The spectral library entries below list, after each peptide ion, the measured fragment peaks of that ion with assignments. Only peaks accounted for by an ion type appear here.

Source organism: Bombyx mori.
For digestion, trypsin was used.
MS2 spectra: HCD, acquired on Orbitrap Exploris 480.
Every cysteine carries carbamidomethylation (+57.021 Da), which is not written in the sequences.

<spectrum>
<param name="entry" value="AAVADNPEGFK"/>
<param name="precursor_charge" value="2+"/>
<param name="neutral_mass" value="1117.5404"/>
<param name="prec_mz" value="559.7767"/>
<mass>120.081 129.103 130.087 143.082 147.113 242.151 284.125 286.141 294.181 301.114 327.130 351.204 431.195 524.247 542.257 577.300 673.334 674.321 691.343 806.370 877.408 976.477</mass>
<relInt>78 254 93 489 198 293 74 59 55 66 52 249 53 40 380 538 34 55 290 498 999 237</relInt>
<label>"imm F" "y1-H2O" "y1-NH3" "b2" "y1" "b3" "internal PEG" "internal VAD" "y2" "internal ADN" "internal DNP" "y3" "internal PEGF" "b6-H2O" "b6" "y5" "y6-H2O" "y6-NH3" "y6" "y7" "y8" "y9"</label>
</spectrum>
Estimated confidence: 99%

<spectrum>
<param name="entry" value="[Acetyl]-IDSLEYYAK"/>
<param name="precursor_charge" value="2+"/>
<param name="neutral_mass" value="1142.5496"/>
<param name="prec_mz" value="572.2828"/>
<mass>128.107 129.101 130.087 136.076 147.113 200.140 201.124 218.151 243.134 253.119 271.129 293.115 299.140 316.154 327.133 330.168 340.152 358.161 381.215 406.200 445.192 453.235 493.232 544.277 600.294 655.313 673.321 786.407 873.437 988.468</mass>
<relInt>999 99 77 208 143 31 50 102 87 24 94 23 28 25 19 61 40 55 106 18 43 18 28 76 22 18 67 30 85 76</relInt>
<label>"a1" "y1-H2O" "y1-NH3" "imm Y" "y1" "y2-H2O" "y2-NH3" "y2" "a2" "b2-H2O" "b2" "internal EY" "internal YY-CO" "internal DSL" "internal YY" "a3" "b3-H2O" "b3" "y3" "internal LEY" "internal DSLE" "b4-H2O" "internal SLEY" "y4" "b5" "y5-H2O" "y5" "y6" "y7" "y8"</label>
</spectrum>
Estimated confidence: 90%

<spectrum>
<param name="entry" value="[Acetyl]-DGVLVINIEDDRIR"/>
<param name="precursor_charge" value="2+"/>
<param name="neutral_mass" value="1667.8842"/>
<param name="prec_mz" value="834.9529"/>
<mass>175.120 185.165 197.056 200.140 213.162 215.067 228.135 270.182 286.141 288.204 296.125 314.136 427.221 444.306 526.289 559.334 572.313 621.846 678.389 756.434 825.948 1012.524 1013.507 1030.529 1125.603 1126.591 1143.618 1242.684</mass>
<relInt>596 134 93 224 107 252 122 99 371 132 113 999 725 365 395 258 177 137 141 694 341 110 240 185 126 323 212 115</relInt>
<label>"y1" "internal VL-CO" "b2-H2O" "internal IN-CO" "internal VL" "b2" "internal IN" "internal GVL" "a3" "y2" "b3-H2O" "b3" "b4" "y3" "b5" "y4" "y9²⁺" "y10²⁺" "y11²⁺" "y13²⁺" "p-H2O²⁺" "y8-H2O" "y8-NH3" "y8" "y9-H2O" "y9-NH3" "y9" "y10"</label>
</spectrum>
Estimated confidence: 90%